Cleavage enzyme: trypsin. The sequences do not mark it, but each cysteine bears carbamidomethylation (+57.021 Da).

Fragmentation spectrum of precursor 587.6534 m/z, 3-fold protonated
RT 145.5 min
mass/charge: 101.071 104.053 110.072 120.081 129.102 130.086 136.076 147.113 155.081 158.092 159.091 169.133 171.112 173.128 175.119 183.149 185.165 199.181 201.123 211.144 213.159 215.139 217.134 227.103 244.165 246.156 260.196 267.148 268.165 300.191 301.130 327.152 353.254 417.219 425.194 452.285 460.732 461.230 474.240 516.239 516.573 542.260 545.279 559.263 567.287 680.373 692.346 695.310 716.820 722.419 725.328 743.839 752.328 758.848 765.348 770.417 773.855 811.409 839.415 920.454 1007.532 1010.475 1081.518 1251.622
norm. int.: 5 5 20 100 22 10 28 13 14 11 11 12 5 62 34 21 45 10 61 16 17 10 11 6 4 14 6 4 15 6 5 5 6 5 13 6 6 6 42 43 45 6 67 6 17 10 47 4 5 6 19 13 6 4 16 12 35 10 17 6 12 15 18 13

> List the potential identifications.
TVVPLGLAGNFFAGNQR, probability 99%

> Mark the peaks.
120.081: imm(F)
545.279: y5
173.128: a2
201.123: b2
692.346: y6
474.240: y4
175.119: y1
183.149: int PL-CO
1081.518: y10
839.415: y7
211.144: int PL
1010.475: y9
268.165: int PLG
1251.622: y12
158.092: y1-NH3
452.285: int PLGLA
300.191: b3
417.219: y3
101.071: imm(Q)
171.112: int LG

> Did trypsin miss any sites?
No, none.